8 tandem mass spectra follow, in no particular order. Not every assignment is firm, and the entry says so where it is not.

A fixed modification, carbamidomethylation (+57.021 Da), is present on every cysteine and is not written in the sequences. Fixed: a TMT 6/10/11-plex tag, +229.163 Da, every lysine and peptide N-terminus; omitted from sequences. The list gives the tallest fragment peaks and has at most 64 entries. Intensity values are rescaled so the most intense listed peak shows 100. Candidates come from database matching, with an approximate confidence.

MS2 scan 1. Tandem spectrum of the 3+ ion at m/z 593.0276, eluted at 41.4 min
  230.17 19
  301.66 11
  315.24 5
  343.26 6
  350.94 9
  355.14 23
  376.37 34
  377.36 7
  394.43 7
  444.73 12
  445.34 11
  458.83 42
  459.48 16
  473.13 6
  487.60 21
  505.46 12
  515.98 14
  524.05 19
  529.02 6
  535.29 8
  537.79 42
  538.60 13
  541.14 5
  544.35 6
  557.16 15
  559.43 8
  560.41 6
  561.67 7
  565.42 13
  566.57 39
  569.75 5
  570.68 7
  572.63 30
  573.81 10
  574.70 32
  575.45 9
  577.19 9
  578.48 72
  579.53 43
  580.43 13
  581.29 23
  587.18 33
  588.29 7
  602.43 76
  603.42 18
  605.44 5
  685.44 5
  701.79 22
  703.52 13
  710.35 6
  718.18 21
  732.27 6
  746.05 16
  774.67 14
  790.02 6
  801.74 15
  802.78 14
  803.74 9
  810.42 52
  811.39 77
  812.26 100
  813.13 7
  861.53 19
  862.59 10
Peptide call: LKSEGTTPEK 0.99
Peak identities: 315.24 = a1, 343.26 = b1, 350.94 = b2(2+), 376.37 = y1, 377.36 = y1 M+1, 458.83 = b4(2+), 487.60 = b5(2+), 505.46 = y2, 529.02 = b6-H2O(2+), 537.79 = b6(2+), 587.18 = parent-H2O(3+), 602.43 = y3, 603.42 = y3 M+1, 685.44 = y4-H2O, 701.79 = b9(2+), 703.52 = y4, 718.18 = y9(2+), 861.53 = y6, 862.59 = y6 M+1

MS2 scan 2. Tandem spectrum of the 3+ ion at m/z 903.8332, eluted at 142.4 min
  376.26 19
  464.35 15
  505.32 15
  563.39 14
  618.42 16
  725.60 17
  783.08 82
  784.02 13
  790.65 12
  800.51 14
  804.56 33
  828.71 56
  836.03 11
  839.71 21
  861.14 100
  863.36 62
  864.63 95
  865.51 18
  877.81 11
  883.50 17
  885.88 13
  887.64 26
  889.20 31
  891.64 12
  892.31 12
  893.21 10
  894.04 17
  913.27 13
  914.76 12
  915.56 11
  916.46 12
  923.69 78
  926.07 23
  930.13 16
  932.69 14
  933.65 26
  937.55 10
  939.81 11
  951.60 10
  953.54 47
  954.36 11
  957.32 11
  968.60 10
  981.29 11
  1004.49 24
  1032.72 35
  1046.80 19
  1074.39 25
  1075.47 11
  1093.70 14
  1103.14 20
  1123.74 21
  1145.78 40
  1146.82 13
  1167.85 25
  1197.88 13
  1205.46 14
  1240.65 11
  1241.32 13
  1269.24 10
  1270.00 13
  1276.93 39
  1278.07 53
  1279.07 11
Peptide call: AYVWDNNKDLVEWLEK 0.99
Peak identities: 376.26 = y1, 464.35 = b2, 505.32 = y2, 563.39 = b3, 618.42 = y3, 725.60 = b8(2+), 783.08 = b9(2+), 804.56 = y4, 839.71 = b10(2+), 864.63 = b5, 865.51 = b5 M+1, 889.20 = b11(2+), 923.69 = y11(2+), 933.65 = y5, 953.54 = b12(2+), 981.29 = y12(2+), 1032.72 = y6, 1046.80 = b13(2+), 1074.39 = y13(2+), 1103.14 = b14(2+), 1123.74 = y14(2+), 1145.78 = y7, 1146.82 = y7 M+1, 1167.85 = b15(2+), 1205.46 = y15(2+)

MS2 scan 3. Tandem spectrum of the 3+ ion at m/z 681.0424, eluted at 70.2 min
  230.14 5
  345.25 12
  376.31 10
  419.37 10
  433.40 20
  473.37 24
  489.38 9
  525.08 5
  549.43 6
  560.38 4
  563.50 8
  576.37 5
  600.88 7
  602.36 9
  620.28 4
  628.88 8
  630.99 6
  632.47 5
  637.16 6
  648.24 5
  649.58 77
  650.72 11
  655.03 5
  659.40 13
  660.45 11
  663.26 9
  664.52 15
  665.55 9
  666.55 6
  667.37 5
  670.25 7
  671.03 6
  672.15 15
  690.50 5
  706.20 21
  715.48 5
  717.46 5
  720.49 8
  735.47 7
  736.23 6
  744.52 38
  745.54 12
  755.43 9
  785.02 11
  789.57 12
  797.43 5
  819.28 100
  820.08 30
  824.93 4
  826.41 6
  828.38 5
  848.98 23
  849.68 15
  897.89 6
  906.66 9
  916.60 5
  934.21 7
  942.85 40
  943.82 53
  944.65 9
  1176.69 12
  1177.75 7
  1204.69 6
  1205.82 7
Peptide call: DYKPYGDLVQQTR 0.98
Peak identities: 345.25 = b1, 433.40 = b3(2+), 563.50 = b5(2+), 649.58 = b7(2+), 706.20 = b8(2+), 744.52 = y6, 745.54 = y6 M+1, 755.43 = b9(2+), 819.28 = b10(2+), 848.98 = y12(2+), 916.60 = y8, 934.21 = b12(2+), 1176.69 = y10, 1177.75 = y10 M+1

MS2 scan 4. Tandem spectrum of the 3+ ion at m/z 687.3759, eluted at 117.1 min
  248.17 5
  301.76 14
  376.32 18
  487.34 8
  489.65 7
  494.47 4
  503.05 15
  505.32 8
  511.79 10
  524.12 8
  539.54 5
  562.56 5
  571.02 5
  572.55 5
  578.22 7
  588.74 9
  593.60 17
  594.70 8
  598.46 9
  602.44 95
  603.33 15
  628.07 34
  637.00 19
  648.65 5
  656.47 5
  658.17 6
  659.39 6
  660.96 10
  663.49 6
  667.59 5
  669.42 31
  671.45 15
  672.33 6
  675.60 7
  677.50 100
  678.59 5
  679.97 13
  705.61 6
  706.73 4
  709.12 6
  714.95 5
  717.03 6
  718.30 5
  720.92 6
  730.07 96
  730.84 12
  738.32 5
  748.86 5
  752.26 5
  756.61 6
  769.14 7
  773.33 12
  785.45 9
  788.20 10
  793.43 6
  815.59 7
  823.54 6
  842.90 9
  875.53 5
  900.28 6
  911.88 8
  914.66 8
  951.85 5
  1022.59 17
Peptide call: FLNTMSVYSVSPEK 0.99
Peak identities: 301.76 = y3(2+), 376.32 = y1, 487.34 = y2-H2O, 503.05 = b7-H2O(2+), 505.32 = y2, 511.79 = b7(2+), 593.60 = b8(2+), 602.44 = y3, 603.33 = y3 M+1, 628.07 = b9-H2O(2+), 637.00 = b9(2+), 669.42 = y10-H2O(2+), 671.45 = y4-H2O, 672.33 = y4-H2O M+1, 677.50 = b10-H2O(2+) or a4, 730.07 = b11(2+), 842.90 = b13(2+) or y13(2+), 875.53 = y6, 1022.59 = b7

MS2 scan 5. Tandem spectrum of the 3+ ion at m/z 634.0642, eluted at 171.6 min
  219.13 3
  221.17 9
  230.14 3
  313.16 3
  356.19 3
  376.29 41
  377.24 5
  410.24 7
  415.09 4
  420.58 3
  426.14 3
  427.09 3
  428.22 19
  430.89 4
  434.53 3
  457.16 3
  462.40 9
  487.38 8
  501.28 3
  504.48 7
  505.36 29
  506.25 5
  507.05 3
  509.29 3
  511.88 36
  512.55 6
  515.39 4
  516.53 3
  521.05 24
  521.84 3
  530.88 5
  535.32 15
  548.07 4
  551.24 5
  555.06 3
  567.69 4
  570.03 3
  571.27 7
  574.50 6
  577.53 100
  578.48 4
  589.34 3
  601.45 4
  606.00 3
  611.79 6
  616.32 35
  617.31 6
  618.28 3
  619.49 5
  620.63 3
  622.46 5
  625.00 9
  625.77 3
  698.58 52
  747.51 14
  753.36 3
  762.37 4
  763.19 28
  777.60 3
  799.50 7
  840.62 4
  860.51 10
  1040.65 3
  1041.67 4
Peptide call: DVALVLTVLLEEK 0.99
Peak identities: 376.29 = y1, 377.24 = y1 M+1, 462.40 = b7-H2O(2+), 487.38 = a3 or y2-H2O, 505.36 = y2, 506.25 = y2 M+1, 511.88 = b8-H2O(2+), 515.39 = b3, 521.05 = b8(2+), 530.88 = y7(2+), 577.53 = b9(2+), 616.32 = y3-H2O, 625.00 = b10-H2O(2+), 698.58 = b11(2+), 747.51 = y4, 763.19 = b12(2+), 840.62 = b6, 860.51 = y5, 1040.65 = b8

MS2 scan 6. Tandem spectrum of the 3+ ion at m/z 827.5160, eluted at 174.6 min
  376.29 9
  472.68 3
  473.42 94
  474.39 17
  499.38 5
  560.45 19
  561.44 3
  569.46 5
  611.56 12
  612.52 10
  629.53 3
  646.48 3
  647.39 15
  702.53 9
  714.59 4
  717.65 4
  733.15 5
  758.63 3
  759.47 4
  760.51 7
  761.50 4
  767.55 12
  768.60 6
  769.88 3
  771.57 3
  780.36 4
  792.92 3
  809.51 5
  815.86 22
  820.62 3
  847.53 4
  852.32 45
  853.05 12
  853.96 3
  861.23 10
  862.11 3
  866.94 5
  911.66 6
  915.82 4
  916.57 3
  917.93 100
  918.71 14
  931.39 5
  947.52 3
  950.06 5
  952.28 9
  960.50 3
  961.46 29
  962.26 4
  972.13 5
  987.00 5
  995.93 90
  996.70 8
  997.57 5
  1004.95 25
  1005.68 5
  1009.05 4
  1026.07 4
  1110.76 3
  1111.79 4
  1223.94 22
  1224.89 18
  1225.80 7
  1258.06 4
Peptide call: IILPSLMLLPLTWLSSPK 0.99
Peak identities: 376.29 = y1, 473.42 = y2, 474.39 = y2 M+1, 560.45 = y3, 561.44 = y3 M+1, 569.46 = b3, 647.39 = y4, 717.65 = b11(2+), 760.51 = y5, 761.50 = y5 M+1, 852.32 = b13-H2O(2+), 861.23 = b13(2+), 917.93 = b14(2+), 952.28 = b15-H2O(2+), 961.46 = b15(2+), 995.93 = b16-H2O(2+), 1004.95 = b16(2+), 1110.76 = b8, 1223.94 = b9, 1224.89 = b9 M+1

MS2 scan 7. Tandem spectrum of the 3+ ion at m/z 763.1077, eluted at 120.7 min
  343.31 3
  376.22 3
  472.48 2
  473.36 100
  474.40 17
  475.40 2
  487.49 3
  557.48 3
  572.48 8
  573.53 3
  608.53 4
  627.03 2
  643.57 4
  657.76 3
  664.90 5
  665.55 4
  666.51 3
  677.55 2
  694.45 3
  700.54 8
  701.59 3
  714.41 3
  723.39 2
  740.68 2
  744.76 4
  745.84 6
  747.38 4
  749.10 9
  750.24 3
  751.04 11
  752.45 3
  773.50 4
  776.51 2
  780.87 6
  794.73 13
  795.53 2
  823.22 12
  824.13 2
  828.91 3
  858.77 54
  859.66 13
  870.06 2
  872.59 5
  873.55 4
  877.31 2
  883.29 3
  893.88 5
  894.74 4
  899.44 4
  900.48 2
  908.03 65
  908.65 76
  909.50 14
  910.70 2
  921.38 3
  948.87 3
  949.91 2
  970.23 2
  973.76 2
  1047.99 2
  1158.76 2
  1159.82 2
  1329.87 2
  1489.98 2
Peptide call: LTLSEVTGQGLCVGAVPK 0.99
Peak identities: 343.31 = b1, 473.36 = y2, 474.40 = y2 M+1, 557.48 = b3, 572.48 = y3, 573.53 = y3 M+1, 608.53 = b10(2+), 643.57 = y4, 700.54 = y5, 701.59 = y5 M+1, 749.10 = y13-H2O(2+), 773.50 = b5, 794.73 = b13(2+), 823.22 = b14(2+), 858.77 = b15(2+), 872.59 = b6, 873.55 = b6 M+1, 908.03 = b16(2+), 1158.76 = b9, 1159.82 = b9 M+1

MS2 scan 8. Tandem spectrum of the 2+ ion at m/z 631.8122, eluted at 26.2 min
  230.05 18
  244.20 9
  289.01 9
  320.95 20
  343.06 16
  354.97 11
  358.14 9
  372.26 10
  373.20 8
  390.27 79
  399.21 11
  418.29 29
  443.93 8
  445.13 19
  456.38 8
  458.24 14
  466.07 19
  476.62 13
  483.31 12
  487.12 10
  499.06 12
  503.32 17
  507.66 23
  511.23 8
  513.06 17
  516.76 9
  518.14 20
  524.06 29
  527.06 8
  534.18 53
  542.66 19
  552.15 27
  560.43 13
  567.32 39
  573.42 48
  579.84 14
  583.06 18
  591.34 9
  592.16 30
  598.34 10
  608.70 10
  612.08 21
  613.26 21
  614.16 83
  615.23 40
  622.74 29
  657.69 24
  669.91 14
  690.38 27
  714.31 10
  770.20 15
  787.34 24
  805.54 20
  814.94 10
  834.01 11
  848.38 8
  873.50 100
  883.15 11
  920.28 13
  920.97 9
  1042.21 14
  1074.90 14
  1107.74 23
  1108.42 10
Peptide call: LDDANDAGSR 0.55
Peak identities: 244.20 = y2-H2O or y5-H2O(2+), 372.26 = y4-H2O, 390.27 = y4, 458.24 = b2, 573.42 = b3, 622.74 = parent-H2O(2+), 690.38 = y7, 805.54 = y8, 873.50 = b6

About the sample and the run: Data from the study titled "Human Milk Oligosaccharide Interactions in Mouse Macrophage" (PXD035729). Sampled organism(s): Mus musculus. Recorded for this sample: strain: RAW 264.7; material: macrophage cells; extract: streptavidin enrichment of probe-crosslinked proteins. Proteolytic enzyme: trypsin. The fragments were produced by CID. Fragment m/z values are accurate only to about 0.5.